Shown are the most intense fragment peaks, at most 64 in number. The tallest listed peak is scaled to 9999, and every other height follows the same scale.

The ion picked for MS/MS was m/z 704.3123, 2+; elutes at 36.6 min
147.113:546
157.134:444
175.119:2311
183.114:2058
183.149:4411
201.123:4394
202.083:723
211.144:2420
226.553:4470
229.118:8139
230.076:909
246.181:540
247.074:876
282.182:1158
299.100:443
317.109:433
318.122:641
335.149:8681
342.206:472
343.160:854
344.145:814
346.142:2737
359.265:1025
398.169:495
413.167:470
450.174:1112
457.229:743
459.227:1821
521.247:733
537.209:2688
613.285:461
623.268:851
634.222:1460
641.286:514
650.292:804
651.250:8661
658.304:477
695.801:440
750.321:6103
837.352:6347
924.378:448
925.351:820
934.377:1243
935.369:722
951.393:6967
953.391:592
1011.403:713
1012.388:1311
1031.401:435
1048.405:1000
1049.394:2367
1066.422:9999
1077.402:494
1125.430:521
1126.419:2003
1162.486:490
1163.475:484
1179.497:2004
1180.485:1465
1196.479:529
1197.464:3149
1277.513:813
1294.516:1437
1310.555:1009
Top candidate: LDIDNSVNSDC(+57.02)R 0.99
Mods: carbamidomethylation on C11
Formula: C54H90N18O24S
Calculated monoisotopic mass: 1406.6096 Da
Explained intensity: 66%
Protein match: Dipeptidyl aminopeptidase/acylaminoacyl peptidase (Ferpe_1527, H9UDK2)
Location: 303-314
Organism: Fervidobacterium pennivorans
Neutral mass: 1406.610 Da
Order taken from the database: L1-D2
Peak identities:
175.119: y1+
201.123: a2+
202.083: int NS
229.118: b2+
230.076: int DN
299.100: int DNS-H2O
317.109: int DNS
318.122: y2-NH3+
335.149: y2+
342.206: b3+
343.160: int IDN
344.145: int DID
450.174: y3+
457.229: b4+
537.209: y4+
634.222: y5-NH3+
651.250: y5+
658.304: b6+
695.801: prec-NH3++
750.321: y6+
837.352: y7+
934.377: y8-NH3+
951.393: y8+
1048.405: y9-H2O+
1049.394: y9-NH3+
1066.422: y9+
1162.486: y10-NH3+
1179.497: y10+
1277.513: y11-NH3+

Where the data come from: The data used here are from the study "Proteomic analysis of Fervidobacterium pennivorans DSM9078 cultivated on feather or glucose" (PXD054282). Species of origin: Fervidobacterium pennivorans DSM 9078. Conditions of this sample: strain: DSM 9078; genome: CP003260. Enzymatic digestion was performed using trypsin. Acquired on Orbitrap Exploris 480.